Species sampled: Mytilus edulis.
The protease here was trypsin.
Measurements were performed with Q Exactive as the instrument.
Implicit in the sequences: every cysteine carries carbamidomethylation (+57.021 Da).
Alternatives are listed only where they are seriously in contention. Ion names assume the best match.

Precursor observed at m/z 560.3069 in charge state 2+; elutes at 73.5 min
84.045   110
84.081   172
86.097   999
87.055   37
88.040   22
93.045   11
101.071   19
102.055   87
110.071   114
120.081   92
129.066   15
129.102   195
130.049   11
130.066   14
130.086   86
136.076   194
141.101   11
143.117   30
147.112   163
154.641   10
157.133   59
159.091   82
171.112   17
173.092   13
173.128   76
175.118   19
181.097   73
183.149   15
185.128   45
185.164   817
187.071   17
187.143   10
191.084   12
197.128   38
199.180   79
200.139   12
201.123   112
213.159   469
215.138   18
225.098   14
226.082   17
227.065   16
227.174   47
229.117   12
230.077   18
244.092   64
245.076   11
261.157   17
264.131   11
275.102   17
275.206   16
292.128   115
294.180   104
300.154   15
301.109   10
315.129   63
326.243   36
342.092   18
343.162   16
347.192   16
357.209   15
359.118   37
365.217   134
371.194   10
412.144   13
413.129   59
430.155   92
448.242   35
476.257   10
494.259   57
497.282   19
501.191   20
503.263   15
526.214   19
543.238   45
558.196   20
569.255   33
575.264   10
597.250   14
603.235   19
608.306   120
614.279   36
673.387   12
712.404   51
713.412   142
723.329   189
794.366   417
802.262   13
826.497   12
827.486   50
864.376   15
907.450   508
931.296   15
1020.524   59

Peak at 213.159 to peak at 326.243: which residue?
Difference 113.084, in line with leucine or isoleucine (L/I) (residue mass 113.084).

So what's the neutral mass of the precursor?
1118.599 Da = 2 × (m/z − 1.00728).

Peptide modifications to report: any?
No, none to report.

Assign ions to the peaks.
147.112 [y(1)], 294.180 [y(2)], 365.217 [y(3)], 494.259 [y(4)], 608.306 [y(5)], 723.329 [y(6)], 794.366 [y(7)], 907.450 [y(8)], 1020.524 [y(9)], 213.159 [b(2)], 326.243 [b(3)], 129.102 [y(1)-H2O], 130.086 [y(1)-NH3], 185.164 [a(2)], 157.133 [int LA-CO], 185.128 [int LA], 187.071 [int AD], 199.180 [int LL-CO], 226.082 [int NE-H2O], 227.174 [int LL], 230.077 [int DN], 244.092 [int NE], 300.154 [int LAD], 315.129 [int NEA], 359.118 [int DNE], 430.155 [int ADNE], 84.045 [E-H2O immonium], 84.081 [K-NH3 immonium], 86.097 [L/I immonium], 87.055 [N immonium], 88.040 [D immonium], 102.055 [E immonium], 120.081 [F immonium]

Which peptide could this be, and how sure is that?
VLLADNEAFK (99%)

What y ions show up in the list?
y1, y2, y3, y4, y5, y6, y7, y8 and y9.

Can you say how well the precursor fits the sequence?
The expected m/z is 560.3059, making the error +1.8 ppm.